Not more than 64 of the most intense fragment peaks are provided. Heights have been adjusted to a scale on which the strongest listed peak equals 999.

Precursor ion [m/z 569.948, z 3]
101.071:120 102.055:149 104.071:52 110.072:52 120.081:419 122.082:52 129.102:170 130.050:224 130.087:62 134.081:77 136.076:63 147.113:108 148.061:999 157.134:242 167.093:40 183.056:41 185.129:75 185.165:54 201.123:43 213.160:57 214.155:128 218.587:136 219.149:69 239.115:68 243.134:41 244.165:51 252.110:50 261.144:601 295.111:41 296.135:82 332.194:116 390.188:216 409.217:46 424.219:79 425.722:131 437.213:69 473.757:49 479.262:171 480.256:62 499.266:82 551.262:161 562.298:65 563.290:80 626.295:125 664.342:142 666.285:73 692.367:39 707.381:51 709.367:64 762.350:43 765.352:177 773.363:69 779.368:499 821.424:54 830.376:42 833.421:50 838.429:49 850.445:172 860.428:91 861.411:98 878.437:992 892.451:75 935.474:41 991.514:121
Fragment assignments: no assignments
Proposed peptide: unknown
Measured neutral mass: 1706.822 Da

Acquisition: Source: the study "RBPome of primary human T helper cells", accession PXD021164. Sample: Homo sapiens. Experimental condition: material: induced regulatory CD4+ T cells; treatment: UV crosslinking; extract: oligo-dT RNA interactome capture eluate, RNase treated. Proteins were cut into peptides with trypsin. The measurements used Q Exactive HF as the mass spectrometer and HCD for fragmentation.